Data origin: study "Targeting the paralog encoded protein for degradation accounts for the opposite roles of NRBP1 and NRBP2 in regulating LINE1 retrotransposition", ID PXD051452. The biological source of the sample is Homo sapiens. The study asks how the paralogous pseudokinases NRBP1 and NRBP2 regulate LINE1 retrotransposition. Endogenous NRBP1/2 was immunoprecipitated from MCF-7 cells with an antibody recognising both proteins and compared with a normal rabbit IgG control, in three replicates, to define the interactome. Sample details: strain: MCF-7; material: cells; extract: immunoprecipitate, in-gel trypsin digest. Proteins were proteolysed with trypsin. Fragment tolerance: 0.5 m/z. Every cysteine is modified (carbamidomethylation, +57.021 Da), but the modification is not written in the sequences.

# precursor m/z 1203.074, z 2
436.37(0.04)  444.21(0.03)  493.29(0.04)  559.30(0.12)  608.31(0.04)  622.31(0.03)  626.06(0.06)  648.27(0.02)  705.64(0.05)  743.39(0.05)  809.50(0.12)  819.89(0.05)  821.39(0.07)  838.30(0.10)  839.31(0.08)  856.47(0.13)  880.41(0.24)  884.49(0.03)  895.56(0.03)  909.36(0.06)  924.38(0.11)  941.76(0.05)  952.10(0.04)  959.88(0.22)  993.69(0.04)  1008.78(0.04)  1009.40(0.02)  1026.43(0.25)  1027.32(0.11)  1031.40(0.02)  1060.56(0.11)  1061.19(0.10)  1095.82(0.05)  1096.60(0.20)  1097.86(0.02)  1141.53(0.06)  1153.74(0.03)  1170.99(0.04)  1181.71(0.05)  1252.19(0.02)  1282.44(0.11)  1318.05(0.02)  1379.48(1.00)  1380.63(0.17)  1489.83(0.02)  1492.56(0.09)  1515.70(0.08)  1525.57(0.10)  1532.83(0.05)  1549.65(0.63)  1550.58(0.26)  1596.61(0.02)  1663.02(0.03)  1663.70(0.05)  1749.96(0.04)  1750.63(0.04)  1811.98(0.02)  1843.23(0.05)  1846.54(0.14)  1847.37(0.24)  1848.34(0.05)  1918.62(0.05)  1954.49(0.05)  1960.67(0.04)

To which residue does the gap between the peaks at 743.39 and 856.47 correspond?
The step is 113.08; leucine or isoleucine (L/I) has residue mass 113.08 and matches it.

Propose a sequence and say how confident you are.
#1 DVAW[Oxidation]APSIGLPTSTIASCSQDGR [strong]

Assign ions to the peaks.
559.30 -> b5 | 743.39 -> b7 | 809.50 -> y7 | 838.30 -> b8-H2O | 856.47 -> b8 | 880.41 -> y8 | 924.38 -> y18++ | 959.88 -> y19++ | 1026.43 -> b10 | 1027.32 -> b10 isotope | 1060.56 -> y20++ | 1282.44 -> y12 | 1379.48 -> y13 | 1380.63 -> y13 isotope | 1492.56 -> y14 | 1525.57 -> b15 | 1549.65 -> y15 | 1550.58 -> y15 isotope | 1596.61 -> b16 | 1749.96 -> y17 | 1846.54 -> y18

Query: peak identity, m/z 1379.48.
m/z 1379.48, ion y13, the last 13 residues (PTSTIASCSQDGR), charge 1+.

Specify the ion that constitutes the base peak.
m/z 1379.48 is assigned as y13, that is, the last 13 residues (PTSTIASCSQDGR), charge 1+.

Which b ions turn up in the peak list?
b5, b7, b8, b10, b15 and b16.

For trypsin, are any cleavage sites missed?
None present.